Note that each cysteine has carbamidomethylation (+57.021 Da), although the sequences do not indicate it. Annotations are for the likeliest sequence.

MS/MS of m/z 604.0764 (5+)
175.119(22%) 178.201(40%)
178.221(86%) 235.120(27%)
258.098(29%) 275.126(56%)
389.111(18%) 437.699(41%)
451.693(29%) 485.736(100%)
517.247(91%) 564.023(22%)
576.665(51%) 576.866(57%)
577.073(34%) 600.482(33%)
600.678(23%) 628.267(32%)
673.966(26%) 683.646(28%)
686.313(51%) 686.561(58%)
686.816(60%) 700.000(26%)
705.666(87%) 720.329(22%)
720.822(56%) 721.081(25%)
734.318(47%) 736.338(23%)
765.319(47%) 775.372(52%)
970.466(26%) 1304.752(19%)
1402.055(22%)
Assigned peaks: 175.119: y1; 970.466: y8; 485.736: y8++; 775.372: y13++; 517.247: y13+++; 705.666: y18+++; 576.665: y24^5; 275.126: b2; 628.267: b5; 765.319: b6; 451.693: b7++; 734.318: b12++; 600.482: prec-H2O^5; 600.678: prec-NH3^5; 235.120: int(HP); 576.866: y24^5 M+1
Proposed peptide: HHSHEHHPHGHHPHAHHPHEHGTHR
Conf.: 90%
Modified residues: none | Chemical formula: C129H170N56O32 | Theoretical neutral mass: 3015.3397 Da | Precursor mass error: +2.0 ppm | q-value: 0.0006 | Measured neutral mass: 3015.346 Da | Order not shown by the fragments: S3-E5, P8-H12, P13-H17, P18-H24

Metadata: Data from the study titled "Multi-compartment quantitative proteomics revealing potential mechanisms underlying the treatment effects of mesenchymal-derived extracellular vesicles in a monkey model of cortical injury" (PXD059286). The sample under study is from Macaca mulatta. Sample conditions: material: depleted plasma; health: cortical injury of primary motor cortex; time: 14 days after injury (before second infusion). Digestion was done with trypsin. The instrument in this experiment was Orbitrap Fusion Lumos; ions were fragmented by HCD.